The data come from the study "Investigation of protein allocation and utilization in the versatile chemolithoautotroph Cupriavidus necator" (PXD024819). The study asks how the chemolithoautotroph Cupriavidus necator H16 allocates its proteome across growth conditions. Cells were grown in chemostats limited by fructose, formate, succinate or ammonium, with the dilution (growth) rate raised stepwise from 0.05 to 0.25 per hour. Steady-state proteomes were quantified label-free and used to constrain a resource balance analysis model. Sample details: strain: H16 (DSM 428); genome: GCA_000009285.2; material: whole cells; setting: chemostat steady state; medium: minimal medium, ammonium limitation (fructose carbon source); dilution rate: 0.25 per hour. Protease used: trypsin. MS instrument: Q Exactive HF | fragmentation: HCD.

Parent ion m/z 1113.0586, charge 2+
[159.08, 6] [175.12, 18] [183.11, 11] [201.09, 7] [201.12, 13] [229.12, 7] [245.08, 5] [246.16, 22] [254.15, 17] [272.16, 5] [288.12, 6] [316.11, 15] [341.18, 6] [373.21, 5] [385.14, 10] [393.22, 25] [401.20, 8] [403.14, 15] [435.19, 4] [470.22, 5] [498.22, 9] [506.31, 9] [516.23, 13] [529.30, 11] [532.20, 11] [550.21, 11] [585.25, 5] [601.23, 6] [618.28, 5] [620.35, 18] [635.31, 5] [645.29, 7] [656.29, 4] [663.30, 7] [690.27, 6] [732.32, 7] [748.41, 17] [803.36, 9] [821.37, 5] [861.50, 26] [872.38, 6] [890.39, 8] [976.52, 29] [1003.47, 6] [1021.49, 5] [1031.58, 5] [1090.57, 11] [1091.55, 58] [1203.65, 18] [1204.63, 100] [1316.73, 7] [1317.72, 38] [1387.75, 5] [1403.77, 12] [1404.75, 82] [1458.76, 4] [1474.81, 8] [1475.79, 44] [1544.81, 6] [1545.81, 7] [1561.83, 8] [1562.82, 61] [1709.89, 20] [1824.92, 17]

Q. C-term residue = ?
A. It is arginine (R).

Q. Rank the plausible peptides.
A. {"LSAEDFSASILN(+0.98)DLQNLFAR": "99%"}

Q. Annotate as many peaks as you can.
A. 1204.63 is y10+ | 1404.75 is y12+ | 1562.82 is y14+ | 1091.55 is y9+ | 1475.79 is y13+ | 1317.72 is y11+ | 976.52 is y8+ | 861.50 is y7+ | 393.22 is y3+ | 246.16 is y2+ | 1709.89 is y15+ | 175.12 is y1+ | 620.35 is y5+ | 748.41 is y6+ | 254.15 is b3-H2O+ | 1824.92 is y16+ | 316.11 is internal AED | 516.23 is b5+ | 201.12 is b2+ | 183.11 is b2-H2O+ | 506.31 is y4+ | 803.36 is b8-H2O+ | 498.22 is b5-H2O+ | 401.20 is b4+ | 890.39 is b9-H2O+ | 732.32 is b7-H2O+ | 201.09 is internal AE | 663.30 is b6+ | 645.29 is b6-H2O+ | 229.12 is internal LN(+0.98) | 1545.81 is y14-H2O+ M+1 | 288.12 is internal SAE | 159.08 is internal SA | 1003.47 is b10-H2O+ | 1544.81 is y14-H2O+ | 245.08 is internal ED | 373.21 is a4+ | 1021.49 is b10+ | 635.31 is a6+ | 821.37 is b8+ | 272.16 is b3+ | 1458.76 is y13-NH3+

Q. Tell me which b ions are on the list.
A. b2, b3, b4, b5, b6, b8 and b10.

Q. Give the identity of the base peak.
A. The peak at m/z 1204.63 is y10+: the last 10 residues (LNDLQNLFAR), charge 1+.